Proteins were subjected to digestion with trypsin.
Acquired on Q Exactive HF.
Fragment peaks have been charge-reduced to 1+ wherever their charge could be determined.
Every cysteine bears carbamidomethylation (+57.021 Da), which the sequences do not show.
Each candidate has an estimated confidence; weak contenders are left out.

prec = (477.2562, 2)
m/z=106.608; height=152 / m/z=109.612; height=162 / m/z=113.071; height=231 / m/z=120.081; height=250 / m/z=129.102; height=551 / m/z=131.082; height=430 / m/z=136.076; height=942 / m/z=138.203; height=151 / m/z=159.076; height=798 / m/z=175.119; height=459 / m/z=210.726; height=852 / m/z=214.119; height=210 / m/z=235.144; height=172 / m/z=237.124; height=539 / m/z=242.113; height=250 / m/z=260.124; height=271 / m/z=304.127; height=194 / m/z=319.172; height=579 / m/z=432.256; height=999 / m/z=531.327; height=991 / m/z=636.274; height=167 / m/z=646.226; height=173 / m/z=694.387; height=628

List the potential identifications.
TGTYVLGSR
Conf.: very strong

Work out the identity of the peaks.
131.082 [a2+]; 136.076 [immonium Y]; 159.076 [b2+]; 175.119 [y1+]; 242.113 [b3-H2O+]; 260.124 [b3+]; 319.172 [y3+]; 432.256 [y4+]; 531.327 [y5+]; 694.387 [y6+]

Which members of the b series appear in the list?
b2 and b3.